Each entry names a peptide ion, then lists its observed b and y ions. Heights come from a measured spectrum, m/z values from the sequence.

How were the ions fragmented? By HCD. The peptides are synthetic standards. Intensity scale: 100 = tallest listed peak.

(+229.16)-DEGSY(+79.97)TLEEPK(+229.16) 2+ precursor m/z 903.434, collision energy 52
345.197 100 b(1)
376.276 27 y(1)
473.328 46 y(2)
474.240 33 b(2)
531.261 26 b(3)
602.371 2 y(3)
618.293 31 b(4)
861.323 5 b(5)
962.371 2 b(6)

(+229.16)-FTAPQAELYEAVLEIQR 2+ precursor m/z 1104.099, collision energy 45
175.119 44 y(1)
303.178 13 y(2)
377.239 100 b(1)
416.262 29 y(3)
478.286 97 b(2)
545.304 11 y(4)
549.323 65 b(3)
646.376 5 b(4)
658.388 11 y(5)
757.457 8 y(6)
774.435 26 b(5)
828.494 27 y(7)
845.472 15 b(6)
957.536 9 y(8)
974.514 37 b(7)
1087.599 14 b(8)
1120.600 11 y(9)
1233.684 14 y(10)
1250.662 3 b(9)
1362.726 5 y(11)
1379.704 4 b(10)
1433.763 8 y(12)
1450.742 1 b(11)
1561.822 2 y(13)
1658.875 12 y(14)
1729.912 5 y(15)
1830.960 2 y(16)

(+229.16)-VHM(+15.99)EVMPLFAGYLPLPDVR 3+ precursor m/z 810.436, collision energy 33
175.119 8 y(1)
274.187 59 y(2)
307.170 6 b(3) 2+
329.239 3 b(1)
348.706 5 y(6) 2+
371.691 40 b(4) 2+
421.226 73 b(5) 2+
466.298 8 b(2)
486.267 21 y(4)
486.746 60 b(6) 2+
535.272 27 b(7) 2+
591.814 31 b(8) 2+
599.351 3 y(5)
613.333 2 b(3)
665.348 12 b(9) 2+
696.404 100 y(6)
700.867 11 b(10) 2+
729.378 18 b(11) 2+
742.376 6 b(4)
809.488 20 y(7)
841.444 18 b(5)
972.484 40 b(6)
1029.573 28 y(9)
1100.610 17 y(10)
1182.621 5 b(8)
1247.678 7 y(11)
1329.690 1 b(9)
1360.762 2 y(12)
1457.815 6 y(13)

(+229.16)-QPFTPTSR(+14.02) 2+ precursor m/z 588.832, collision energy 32
189.135 22 y(1)
276.167 2 y(2)
358.229 100 b(1)
410.222 2 y(7) 2+
455.282 1 b(2)
474.267 6 y(4)
575.315 4 y(5)
602.350 6 b(3)
703.398 17 b(4)
722.383 3 y(6)
819.436 82 y(7)
901.498 4 b(6)
988.530 5 b(7)

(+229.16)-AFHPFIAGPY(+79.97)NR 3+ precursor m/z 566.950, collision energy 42
175.119 20 y(1)
289.162 4 y(2)
293.171 34 b(3) 2+
301.207 50 b(1)
315.126 7 y(4) 2+
341.697 9 b(4) 2+
343.637 3 y(5) 2+
415.232 9 b(5) 2+
448.276 99 b(2)
471.774 1 b(6) 2+
532.192 4 y(3)
535.803 1 b(8) 2+
584.329 4 b(9) 2+
585.335 100 b(3)
629.244 15 y(4)
686.266 39 y(5)
757.303 49 y(6)
829.456 1 b(5)
870.387 19 y(7)
1017.455 8 y(8)
1114.508 2 y(9)

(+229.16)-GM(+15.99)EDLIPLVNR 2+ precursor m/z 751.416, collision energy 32
175.119 66 y(1)
287.192 17 b(1)
289.162 10 y(2)
388.230 7 y(3)
434.227 3 b(2)
563.270 7 b(3)
598.367 69 y(5)
678.297 38 b(4)
791.381 34 b(5)
824.535 100 y(7)
904.465 59 b(6)
939.562 21 y(8)
1068.605 17 y(9)
1114.602 7 b(8)
1213.670 3 b(9)
1215.640 3 y(10)
1327.713 7 b(10)

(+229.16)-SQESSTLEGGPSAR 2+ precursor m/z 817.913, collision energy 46
175.119 100 y(1)
246.156 17 y(2)
317.202 63 b(1)
333.188 4 y(3)
430.241 18 y(4)
445.261 44 b(2)
487.262 15 y(5)
544.284 76 y(6)
574.303 47 b(3)
661.335 30 b(4)
673.326 10 y(7)
748.367 29 b(5)
786.410 8 y(8)
849.415 30 b(6)
887.458 5 y(9)
962.499 7 b(7)
974.490 5 y(10)
1061.522 9 y(11)
1091.542 5 b(8)
1148.563 4 b(9)
1190.565 2 y(12)
1205.585 3 b(10)
1318.623 2 y(13)
1460.707 4 b(13)

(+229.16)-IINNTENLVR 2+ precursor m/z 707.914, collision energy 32
175.119 100 y(1)
343.254 100 b(1)
456.338 25 b(2)
501.314 50 y(4)
914.514 50 b(6)
959.490 50 y(8)
1028.557 50 b(7)
1072.575 100 y(9)
1141.641 25 b(8)
1240.710 25 b(9)

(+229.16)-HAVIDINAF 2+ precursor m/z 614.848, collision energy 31
166.086 8 y(1)
237.123 9 y(2)
325.713 5 b(4) 2+
351.166 2 y(3)
367.229 6 b(1)
383.226 96 b(5) 2+
438.266 14 b(2)
439.768 14 b(6) 2+
496.790 25 b(7) 2+
532.309 22 b(8) 2+
537.335 38 b(3)
650.419 25 b(4)
765.446 100 b(5)
878.530 24 b(6)
992.573 14 b(7)
1063.610 2 b(8)